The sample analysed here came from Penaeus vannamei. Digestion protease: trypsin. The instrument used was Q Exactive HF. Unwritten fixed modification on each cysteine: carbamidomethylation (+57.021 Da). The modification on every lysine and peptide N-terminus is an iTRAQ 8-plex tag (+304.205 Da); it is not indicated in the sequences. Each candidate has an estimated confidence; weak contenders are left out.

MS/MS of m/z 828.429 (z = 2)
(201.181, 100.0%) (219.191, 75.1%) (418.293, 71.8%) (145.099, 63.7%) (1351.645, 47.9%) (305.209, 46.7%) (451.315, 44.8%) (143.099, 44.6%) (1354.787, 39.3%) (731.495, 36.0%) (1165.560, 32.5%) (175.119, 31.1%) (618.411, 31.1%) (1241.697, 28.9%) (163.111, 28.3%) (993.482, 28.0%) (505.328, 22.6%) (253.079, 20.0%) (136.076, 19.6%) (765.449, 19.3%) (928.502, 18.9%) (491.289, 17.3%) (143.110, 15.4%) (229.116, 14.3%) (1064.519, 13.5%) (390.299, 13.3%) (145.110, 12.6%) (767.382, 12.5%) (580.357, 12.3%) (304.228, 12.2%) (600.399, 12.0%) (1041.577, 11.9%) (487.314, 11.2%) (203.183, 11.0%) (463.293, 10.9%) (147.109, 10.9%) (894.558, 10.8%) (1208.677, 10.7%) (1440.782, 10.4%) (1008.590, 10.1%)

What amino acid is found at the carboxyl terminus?
R, that is, arginine.

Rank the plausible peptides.
WTAPEAMLYNR
How sure: 99%

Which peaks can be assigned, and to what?
Y immonium: 136.076
y1: 175.119
a1: 463.293
b1: 491.289
y6: 767.382
y8: 993.482
y9: 1064.519
y10: 1165.560

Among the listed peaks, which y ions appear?
y1, y6, y8, y9 and y10.

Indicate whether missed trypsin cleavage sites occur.
Missed cleavages: none.

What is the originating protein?
Tyrosine-protein kinase (A0A4Y5MU04), residues 421 to 431 (shared; other genes: 2).